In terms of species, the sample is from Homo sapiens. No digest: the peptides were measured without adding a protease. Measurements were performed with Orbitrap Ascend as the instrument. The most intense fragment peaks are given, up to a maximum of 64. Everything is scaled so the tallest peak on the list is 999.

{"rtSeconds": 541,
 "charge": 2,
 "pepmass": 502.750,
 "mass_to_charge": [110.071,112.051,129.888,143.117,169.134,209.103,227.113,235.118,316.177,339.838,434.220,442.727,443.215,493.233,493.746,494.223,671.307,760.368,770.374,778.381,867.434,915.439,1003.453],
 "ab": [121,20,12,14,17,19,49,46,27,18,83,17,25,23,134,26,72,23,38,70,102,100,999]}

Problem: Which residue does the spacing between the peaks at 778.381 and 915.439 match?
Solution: The gap equals 137.058 and corresponds to histidine (H), which has a residue mass of 137.059.

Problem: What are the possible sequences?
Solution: HPVSQTQHA
ID confidence: firm, 99%

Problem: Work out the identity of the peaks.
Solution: immonium H 110.07; y2-H2O 209.10; y2 227.11; b2 235.12; b3-H2O 316.18; y8²⁺ 434.22; precursor-H2O²⁺ 493.75; y6 671.31; b7-H2O 760.37; y7 770.37; b7 778.38; y8 867.43; b8 915.44

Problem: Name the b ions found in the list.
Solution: b2, b7 and b8.